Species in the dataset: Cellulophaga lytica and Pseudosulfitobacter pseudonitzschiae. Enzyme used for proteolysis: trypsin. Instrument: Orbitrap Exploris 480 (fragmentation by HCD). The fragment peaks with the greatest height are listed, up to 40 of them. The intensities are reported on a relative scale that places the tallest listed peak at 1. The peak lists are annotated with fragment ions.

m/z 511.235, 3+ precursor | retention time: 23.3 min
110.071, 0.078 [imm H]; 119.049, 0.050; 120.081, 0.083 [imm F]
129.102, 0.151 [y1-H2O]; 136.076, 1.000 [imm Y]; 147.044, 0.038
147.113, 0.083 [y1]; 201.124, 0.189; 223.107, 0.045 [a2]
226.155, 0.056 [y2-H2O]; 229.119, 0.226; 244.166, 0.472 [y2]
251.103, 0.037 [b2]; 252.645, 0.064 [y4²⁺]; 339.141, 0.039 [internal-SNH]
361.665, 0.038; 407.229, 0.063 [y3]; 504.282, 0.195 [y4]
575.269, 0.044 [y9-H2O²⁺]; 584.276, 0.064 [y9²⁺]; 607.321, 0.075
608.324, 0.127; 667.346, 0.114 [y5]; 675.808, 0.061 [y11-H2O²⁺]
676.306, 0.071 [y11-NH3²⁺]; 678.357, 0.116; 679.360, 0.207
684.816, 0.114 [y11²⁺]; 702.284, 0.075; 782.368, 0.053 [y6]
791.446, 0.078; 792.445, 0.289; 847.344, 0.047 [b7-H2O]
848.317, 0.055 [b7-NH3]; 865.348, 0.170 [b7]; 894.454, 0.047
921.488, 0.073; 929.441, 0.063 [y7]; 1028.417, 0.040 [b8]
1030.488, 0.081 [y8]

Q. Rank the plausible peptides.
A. YSNHTFDYPYPK [very strong]

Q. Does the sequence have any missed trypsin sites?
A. None were missed.